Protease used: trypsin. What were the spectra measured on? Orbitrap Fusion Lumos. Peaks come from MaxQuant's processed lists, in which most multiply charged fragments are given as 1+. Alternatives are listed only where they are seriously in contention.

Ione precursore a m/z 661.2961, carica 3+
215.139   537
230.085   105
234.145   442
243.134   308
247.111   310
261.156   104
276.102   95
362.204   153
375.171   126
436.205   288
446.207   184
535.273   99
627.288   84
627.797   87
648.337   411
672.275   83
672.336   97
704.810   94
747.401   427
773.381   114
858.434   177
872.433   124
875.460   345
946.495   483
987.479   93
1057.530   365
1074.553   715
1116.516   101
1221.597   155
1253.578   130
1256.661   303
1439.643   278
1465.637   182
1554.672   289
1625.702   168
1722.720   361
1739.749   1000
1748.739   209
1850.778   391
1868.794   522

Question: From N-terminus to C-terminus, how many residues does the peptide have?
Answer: Residues: 18.

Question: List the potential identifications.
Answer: IENADGEHEDVTHVSDSK
Certainty: very high, 99%

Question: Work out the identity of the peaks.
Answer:
215.139	a2
234.145	y2
243.134	b2
436.205	y4
535.273	y5
627.288	y11++
672.336	y6
773.381	y7
987.479	y9
1116.516	y10
1253.578	y11
1439.643	y13
1554.672	y14
1625.702	y15
1722.720	y16-NH3
1739.749	y16
1748.739	b16
1850.778	y17-H2O
1868.794	y17